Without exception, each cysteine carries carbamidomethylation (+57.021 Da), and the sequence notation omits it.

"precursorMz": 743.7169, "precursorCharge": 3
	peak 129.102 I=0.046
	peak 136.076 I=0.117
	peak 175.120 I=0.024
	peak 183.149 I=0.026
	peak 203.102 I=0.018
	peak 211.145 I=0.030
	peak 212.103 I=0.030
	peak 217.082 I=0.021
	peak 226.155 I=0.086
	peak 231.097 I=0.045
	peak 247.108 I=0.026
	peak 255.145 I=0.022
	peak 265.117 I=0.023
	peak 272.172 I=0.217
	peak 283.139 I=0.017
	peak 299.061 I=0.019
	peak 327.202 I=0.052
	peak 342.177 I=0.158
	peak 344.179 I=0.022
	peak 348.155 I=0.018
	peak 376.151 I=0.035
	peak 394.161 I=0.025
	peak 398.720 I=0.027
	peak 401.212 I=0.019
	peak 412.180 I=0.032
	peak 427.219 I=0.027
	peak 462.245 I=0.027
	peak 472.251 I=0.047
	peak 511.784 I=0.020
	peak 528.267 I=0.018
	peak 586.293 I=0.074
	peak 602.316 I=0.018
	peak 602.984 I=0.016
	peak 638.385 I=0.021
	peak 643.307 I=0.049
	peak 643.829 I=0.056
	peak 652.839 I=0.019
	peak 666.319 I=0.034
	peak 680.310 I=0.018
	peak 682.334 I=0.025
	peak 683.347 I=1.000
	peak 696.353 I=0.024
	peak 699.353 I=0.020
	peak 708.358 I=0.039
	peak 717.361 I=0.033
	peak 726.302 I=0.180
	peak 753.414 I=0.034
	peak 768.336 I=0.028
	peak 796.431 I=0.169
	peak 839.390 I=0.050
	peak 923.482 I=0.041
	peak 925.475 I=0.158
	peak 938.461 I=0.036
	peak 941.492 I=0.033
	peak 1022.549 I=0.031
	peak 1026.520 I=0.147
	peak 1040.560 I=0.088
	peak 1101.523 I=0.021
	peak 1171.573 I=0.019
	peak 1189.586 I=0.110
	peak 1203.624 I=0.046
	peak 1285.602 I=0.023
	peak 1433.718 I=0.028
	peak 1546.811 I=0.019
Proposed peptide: PKTPLTDTSVYTELPNAEPR
Match probability: 99%
Also possible: nothing close
PTMs: none
Precursor error: -1.6 ppm
Share of listed intensity explained: 86%
Bond coverage: 15 of 19
Source protein: Killer cell immunoglobulin-like receptor 3DL2 (KIR3DL2, P43630)
Location: 418-437
Marked peaks:
  683.347 y(6)
  272.172 y(2)
  796.431 y(7)
  925.475 y(8)
  342.177 y(6)^2
  1026.520 y(9)
  136.076 Imm-Y
  1189.586 y(10)
  1040.560 b(10)
  226.155 b(2)
  586.293 y(5)
  643.829 b(12)-18^2
  327.202 b(3)
  472.251 y(4)
  1203.624 b(11)
  231.097 int. TE
  923.482 b(9)-18
  708.358 b(13)-18^2
  376.151 int. YTE-18
  666.319 y(6)-17
  753.414 b(7)
  717.361 b(13)^2
  941.492 b(9)
  412.180 int. PNAE
  1022.549 b(10)-18
  212.103 int. PN
  211.145 int. PL
  1433.718 b(13)
  398.720 y(7)^2
  427.219 int. PLTD
  462.245 b(9)-18^2
  183.149 int. PL-28
  247.108 int. YT-18
  394.161 int. YTE
  175.120 y(1)
  265.117 int. YT
  344.179 int. TEL
  255.145 y(2)-17
  638.385 b(6)
  217.082 int. TD
  511.784 b(10)-18^2
  401.212 y(3)
  1546.811 b(14)
  1171.573 y(10)-18
  652.839 b(12)^2
  528.267 int. PLTDT
  602.316 b(11)^2
  203.102 int. TE-28
  283.139 int. PNA

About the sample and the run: The sample was taken from Homo sapiens. The protease here was trypsin. Fragmentation was carried out by HCD.